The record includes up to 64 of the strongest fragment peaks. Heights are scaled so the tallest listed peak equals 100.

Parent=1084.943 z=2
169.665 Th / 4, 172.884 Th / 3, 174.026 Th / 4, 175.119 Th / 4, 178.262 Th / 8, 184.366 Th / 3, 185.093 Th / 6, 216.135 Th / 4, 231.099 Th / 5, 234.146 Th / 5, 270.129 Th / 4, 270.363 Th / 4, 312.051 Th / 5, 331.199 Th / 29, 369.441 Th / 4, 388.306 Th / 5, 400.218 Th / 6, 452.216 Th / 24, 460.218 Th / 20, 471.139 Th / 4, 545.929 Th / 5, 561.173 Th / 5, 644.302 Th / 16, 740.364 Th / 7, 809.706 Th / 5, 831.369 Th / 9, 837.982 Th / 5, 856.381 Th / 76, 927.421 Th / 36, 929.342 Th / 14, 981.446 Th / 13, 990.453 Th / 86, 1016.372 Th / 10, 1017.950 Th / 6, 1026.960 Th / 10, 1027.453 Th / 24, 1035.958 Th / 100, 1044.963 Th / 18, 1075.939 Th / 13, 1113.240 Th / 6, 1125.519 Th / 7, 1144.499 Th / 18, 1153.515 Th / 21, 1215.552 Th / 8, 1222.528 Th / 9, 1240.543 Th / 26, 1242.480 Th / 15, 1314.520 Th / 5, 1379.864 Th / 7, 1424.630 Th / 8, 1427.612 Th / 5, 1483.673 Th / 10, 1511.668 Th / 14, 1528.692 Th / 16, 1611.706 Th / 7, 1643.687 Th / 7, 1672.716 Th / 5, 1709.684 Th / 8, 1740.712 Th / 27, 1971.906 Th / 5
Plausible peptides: {"SRSEPSPDAPESPSSC[+57.0215]S[+79.9663]PSK": 0.95}
Molecular formula: C83H134N25O39PS
Matched intensity: 62%
Bond coverage: 10 of 19
Measured neutral mass: 2167.871 Da
Stretches of unproven order: S1-E4, P5-S6, P7-D8, P10-E11, P13-S14, C16-S17, S19-K20
Fragment annotation: 234.146 (y2); 331.199 (y3); 929.342 (y8); 1016.372 (y9); 1242.480 (y11); 1709.684 (y16); 460.218 (b4); 644.302 (b6); 856.381 (b8); 927.421 (b9); 1153.515 (b11); 1240.543 (b12); 1424.630 (b14); 1511.668 (b15); 216.135 (y2-H2O); 400.218 (y4-H3PO4); 831.369 (y8-H3PO4); 1144.499 (y11-H3PO4); 1427.612 (y14-H3PO4); 1611.706 (y16-H3PO4); 1222.528 (b12-H2O); 1740.712 (b17-H3PO4); 1125.519 (a11); 1483.673 (a15); 1035.958 (precursor-H3PO4++); 1075.939 (precursor-H2O++); 185.093 (int PS)

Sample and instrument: Organisms in this study: Saccharomyces cerevisiae and Homo sapiens. Instrument: Orbitrap Fusion Lumos.